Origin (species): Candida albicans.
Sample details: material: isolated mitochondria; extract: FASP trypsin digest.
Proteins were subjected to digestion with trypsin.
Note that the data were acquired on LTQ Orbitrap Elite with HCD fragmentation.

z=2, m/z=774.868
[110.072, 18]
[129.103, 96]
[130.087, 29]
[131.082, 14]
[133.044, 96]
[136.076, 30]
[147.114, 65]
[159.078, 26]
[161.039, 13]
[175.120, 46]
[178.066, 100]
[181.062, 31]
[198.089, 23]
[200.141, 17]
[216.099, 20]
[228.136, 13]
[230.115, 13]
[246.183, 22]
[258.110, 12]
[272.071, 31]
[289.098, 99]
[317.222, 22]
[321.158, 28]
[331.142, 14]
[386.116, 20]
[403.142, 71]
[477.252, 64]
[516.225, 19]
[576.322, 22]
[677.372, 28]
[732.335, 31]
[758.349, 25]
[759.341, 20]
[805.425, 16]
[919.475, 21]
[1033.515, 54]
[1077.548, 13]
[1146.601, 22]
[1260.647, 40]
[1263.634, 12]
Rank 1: C(+57.02)QNLNNQTVC(+57.02)AVK, very strong
Elemental formula: C61H105N21O22S2
Share of listed intensity explained: 65%
Bonds covered: 11 of 12
From protein: Serine/threonine protein kinase (YAK1, A0A1D8PH81)
Residues: 447-459
Taxon: Candida albicans
Order taken from the database: C1-Q2
Fragment assignments: {"289.10": "b2", "133.04": "a1", "129.10": "y1-H2O", "403.14": "b3", "147.11": "y1", "477.25": "y4", "1033.52": "y9", "1260.65": "y11", "272.07": "b2-NH3", "130.09": "y1-NH3", "677.37": "y6", "317.22": "y3", "576.32": "y5", "246.18": "y2", "1146.60": "y10", "919.48": "y8", "386.12": "b3-NH3", "516.23": "b4", "200.14": "internal NL-CO", "805.43": "y7", "230.12": "internal QT", "228.14": "internal NL"}